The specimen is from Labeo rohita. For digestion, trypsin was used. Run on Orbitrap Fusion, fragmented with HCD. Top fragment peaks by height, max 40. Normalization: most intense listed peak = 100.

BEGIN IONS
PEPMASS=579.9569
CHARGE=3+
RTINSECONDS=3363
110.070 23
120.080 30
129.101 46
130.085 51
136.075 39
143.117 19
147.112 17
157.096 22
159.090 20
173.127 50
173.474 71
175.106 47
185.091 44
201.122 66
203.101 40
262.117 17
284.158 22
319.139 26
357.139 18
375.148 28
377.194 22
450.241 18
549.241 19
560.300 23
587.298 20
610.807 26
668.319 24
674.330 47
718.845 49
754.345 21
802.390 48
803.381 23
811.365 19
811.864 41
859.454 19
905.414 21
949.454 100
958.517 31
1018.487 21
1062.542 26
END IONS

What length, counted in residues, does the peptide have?
15 residues long.

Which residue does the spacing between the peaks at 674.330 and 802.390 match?
A gap of 128.060 fits glutamine (Q), residue mass 128.059.

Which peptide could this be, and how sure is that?
TTVTDSAIFQSHFQR
Reliability: confident

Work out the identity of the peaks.
110.07 immonium H; 120.08 immonium F; 173.13 int TV-CO; 175.11 a2; 185.09 b2-H2O; 201.12 int TV; 203.10 b2; 284.16 b3-H2O; 375.15 int TDSA; 450.24 y3; 587.30 y4; 610.81 y10²⁺; 668.32 y11²⁺; 674.33 y5; 718.85 y12²⁺; 802.39 y6; 949.45 y7; 1062.54 y8